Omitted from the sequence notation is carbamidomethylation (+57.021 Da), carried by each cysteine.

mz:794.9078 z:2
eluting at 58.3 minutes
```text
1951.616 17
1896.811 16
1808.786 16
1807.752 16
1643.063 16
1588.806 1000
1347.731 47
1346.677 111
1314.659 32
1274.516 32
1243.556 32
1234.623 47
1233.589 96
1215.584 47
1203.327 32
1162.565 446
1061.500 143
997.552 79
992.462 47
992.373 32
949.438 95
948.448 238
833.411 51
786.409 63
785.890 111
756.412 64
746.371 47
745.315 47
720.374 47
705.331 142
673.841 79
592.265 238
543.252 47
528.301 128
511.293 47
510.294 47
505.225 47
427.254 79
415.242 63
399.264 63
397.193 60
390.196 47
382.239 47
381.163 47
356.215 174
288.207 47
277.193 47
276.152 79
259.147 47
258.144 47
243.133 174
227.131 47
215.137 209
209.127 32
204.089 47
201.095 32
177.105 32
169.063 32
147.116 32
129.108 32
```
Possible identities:
#1 LELATLDQISDNEK - 99%
Modifications: none
Theoretical neutral mass: 1587.7992 Da
Explained intensity: 67%
Marked peaks: y2 at 276.152; y3 at 390.196; y4 at 505.225; y5 at 592.265; y6 at 705.331; y9 at 1061.500; y10 at 1162.565; y11 at 1233.589; y12 at 1346.677; y12^2+ at 673.841; b2 at 243.133; b3 at 356.215; b4 at 427.254; b5 at 528.301; b7 at 756.412; b9 at 997.552; y2-H2O at 258.144; y11-H2O at 1215.584; b5-H2O at 510.294; a2 at 215.137; parent-H2O^2+ at 785.890; parent at 1588.806

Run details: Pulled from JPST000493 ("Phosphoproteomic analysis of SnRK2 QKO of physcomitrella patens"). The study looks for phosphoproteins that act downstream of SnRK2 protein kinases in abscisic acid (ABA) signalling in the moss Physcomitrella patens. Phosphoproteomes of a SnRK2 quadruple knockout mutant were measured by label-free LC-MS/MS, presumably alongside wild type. Sample details: organism: Physcomitrella patens. The proteins were cleaved with trypsin. What were the spectra measured on? TripleTOF 5600.